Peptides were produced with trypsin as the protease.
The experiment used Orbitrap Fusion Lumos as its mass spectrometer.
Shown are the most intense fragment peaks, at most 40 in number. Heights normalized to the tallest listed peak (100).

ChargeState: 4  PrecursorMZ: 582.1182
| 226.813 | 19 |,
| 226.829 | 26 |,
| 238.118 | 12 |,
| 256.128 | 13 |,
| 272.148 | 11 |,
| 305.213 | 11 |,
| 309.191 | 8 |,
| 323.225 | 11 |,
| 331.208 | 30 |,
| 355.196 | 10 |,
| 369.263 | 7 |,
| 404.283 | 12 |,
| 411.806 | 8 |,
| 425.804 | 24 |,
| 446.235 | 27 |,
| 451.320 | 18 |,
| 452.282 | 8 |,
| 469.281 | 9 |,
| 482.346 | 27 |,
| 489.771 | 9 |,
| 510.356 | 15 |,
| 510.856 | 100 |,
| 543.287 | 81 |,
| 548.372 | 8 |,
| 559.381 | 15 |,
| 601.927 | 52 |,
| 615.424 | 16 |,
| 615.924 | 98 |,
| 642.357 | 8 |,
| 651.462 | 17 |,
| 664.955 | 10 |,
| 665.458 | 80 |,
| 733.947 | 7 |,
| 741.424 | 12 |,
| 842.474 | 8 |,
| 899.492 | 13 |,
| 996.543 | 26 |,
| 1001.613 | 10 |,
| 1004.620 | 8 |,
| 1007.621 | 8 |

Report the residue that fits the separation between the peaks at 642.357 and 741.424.
For a gap of 99.067, the match is valine (V), with residue mass 99.068.

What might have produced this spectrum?
[+304.2071]-K[+304.2071]LLGPIVPGTVVPN[+0.9840]GVR [0.99]

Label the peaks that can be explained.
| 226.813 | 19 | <unassigned>,
| 226.829 | 26 | <unassigned>,
| 238.118 | 12 | <PGT-H2O internal>,
| 256.128 | 13 | <PGT internal>,
| 272.148 | 11 | <y5 2+>,
| 305.213 | 11 | <whole tag>,
| 309.191 | 8 | <unassigned>,
| 323.225 | 11 | <unassigned>,
| 331.208 | 30 | <y3>,
| 355.196 | 10 | <VPGT internal>,
| 369.263 | 7 | <b1 2+>,
| 404.283 | 12 | <unassigned>,
| 411.806 | 8 | <unassigned>,
| 425.804 | 24 | <b2 2+>,
| 446.235 | 27 | <y4>,
| 451.320 | 18 | <unassigned>,
| 452.282 | 8 | <unassigned>,
| 469.281 | 9 | <unassigned>,
| 482.346 | 27 | <b3 2+>,
| 489.771 | 9 | <y10-H2O 2+>,
| 510.356 | 15 | <unassigned>,
| 510.856 | 100 | <b4 2+>,
| 543.287 | 81 | <y5>,
| 548.372 | 8 | <unassigned>,
| 559.381 | 15 | <b5 2+>,
| 601.927 | 52 | <unassigned>,
| 615.424 | 16 | <unassigned>,
| 615.924 | 98 | <b6 2+>,
| 642.357 | 8 | <y6>,
| 651.462 | 17 | <unassigned>,
| 664.955 | 10 | <unassigned>,
| 665.458 | 80 | <b7 2+>,
| 733.947 | 7 | <unassigned>,
| 741.424 | 12 | <y7>,
| 842.474 | 8 | <y8>,
| 899.492 | 13 | <y9>,
| 996.543 | 26 | <y10>,
| 1001.613 | 10 | <unassigned>,
| 1004.620 | 8 | <unassigned>,
| 1007.621 | 8 | <unassigned>

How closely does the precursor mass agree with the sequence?
The expected m/z is 582.1183, making the error -0.2 ppm.

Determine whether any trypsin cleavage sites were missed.
1, located after K1.

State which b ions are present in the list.
b1, b2, b3, b4, b5, b6 and b7.

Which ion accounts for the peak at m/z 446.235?
Ion: y4. m/z: 446.235. Corresponds to the last 4 residues (NGVR), charge 1+.